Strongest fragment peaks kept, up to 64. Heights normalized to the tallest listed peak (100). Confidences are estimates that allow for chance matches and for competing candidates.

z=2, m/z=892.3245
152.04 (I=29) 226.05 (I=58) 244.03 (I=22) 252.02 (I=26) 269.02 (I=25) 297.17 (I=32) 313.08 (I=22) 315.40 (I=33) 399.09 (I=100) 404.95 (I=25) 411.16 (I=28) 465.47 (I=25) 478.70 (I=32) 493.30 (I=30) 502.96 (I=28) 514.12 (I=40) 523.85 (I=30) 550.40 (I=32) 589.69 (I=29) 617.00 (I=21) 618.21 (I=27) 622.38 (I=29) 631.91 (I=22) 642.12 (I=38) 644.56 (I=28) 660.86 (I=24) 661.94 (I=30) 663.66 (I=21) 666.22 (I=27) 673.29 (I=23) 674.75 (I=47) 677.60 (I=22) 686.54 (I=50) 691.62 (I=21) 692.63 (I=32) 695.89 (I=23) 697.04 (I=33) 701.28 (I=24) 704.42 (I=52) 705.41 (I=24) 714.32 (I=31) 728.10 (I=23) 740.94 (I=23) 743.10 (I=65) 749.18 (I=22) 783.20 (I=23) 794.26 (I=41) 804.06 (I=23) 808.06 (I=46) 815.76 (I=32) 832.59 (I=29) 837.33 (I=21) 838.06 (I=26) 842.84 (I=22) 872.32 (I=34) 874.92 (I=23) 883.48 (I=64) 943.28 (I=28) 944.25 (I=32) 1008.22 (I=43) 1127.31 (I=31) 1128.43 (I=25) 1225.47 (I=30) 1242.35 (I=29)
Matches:
1. ENAEDS[Phospho]DAETQDHSR, probability 0.98
PTMs: phosphorylation on S6
Precursor mass error: +0.8 ppm
Matched intensity: 28%
Backbone bonds with an ion: 6 of 14
Source protein: Oxysterol-binding protein-related protein 5 (Osbpl5, Q9ER64)
Precursor neutral mass: 1782.634 Da
Peak assignments:
226.05  b2-H2O
244.03  b2
399.09  y3
514.12  y4
642.12  y5
743.10  y6 or b7-H3PO4
872.32  y7
883.48  parent-H2O²⁺
943.28  y8 or b9-H3PO4
1127.31  y10-H3PO4
1128.43  y10-H3PO4 M+1
1225.47  y10
1242.35  y11-H3PO4

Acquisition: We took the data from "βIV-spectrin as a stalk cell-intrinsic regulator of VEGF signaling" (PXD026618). The sample comes from Mus musculus. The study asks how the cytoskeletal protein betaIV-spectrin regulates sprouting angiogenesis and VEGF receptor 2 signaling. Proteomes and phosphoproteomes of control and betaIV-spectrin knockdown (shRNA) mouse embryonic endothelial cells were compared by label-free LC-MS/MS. The sample: material: endothelial cells; extract: phosphopeptide enrichment, TiO2. Note that the instrument was Orbitrap Fusion Lumos. Fragment masses are of low resolution, good to about 0.5 m/z.